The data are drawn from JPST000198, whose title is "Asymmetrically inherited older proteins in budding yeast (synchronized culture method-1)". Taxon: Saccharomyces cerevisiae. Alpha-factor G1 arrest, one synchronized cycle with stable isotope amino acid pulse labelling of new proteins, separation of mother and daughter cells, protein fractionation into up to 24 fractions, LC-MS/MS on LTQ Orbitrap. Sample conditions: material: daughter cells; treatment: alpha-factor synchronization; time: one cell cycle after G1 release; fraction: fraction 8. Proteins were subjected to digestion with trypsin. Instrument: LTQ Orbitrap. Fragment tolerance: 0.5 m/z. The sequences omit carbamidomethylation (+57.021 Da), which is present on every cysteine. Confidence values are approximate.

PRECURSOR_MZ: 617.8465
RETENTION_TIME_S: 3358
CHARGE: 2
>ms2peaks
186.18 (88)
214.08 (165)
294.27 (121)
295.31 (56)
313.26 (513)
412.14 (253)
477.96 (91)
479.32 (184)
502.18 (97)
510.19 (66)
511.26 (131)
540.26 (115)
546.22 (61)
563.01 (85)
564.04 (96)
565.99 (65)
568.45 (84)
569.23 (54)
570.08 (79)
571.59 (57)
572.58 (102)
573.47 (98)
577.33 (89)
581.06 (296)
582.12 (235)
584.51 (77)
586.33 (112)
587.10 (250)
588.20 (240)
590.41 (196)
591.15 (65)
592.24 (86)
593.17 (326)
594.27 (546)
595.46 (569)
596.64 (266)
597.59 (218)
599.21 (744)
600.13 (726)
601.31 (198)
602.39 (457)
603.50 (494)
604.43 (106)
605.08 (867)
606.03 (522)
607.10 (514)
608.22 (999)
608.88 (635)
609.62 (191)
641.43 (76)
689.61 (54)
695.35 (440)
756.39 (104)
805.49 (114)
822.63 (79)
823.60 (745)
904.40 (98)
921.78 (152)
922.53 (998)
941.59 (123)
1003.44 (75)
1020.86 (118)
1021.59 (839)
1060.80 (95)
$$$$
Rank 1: NVVVQTDGQLR(+6.02) 0.99
Modifications: a heavy SILAC label on R11
Molecular formula: C45[13C]6H89N17O18
Monoisotopic mass: 1233.6773 Da
Mass error: +0.9 ppm
Bonds covered: 7 of 10
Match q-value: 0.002
Protein: Glutamate synthase [NADH] (GLT1, Q12680)
Position in protein: 1147-1157
Species: Saccharomyces cerevisiae
Observed mass: 1233.678 Da
Residues the ladder does not order: N1-V2, G8-Q9, L10-R11
Peak identities: a2 186.18, b2 214.08, y2 294.27, b3 313.26, b4 412.14, y4 479.32, y9²⁺ 511.26, b5 540.26, y5-NH3 577.33, y5 594.27, prec-H2O²⁺ 608.88, b6 641.43, y6 695.35, b7 756.39, y7-H2O 805.49, y7 823.60, y8 922.53, b9 941.59, y9-H2O 1003.44, y9 1021.59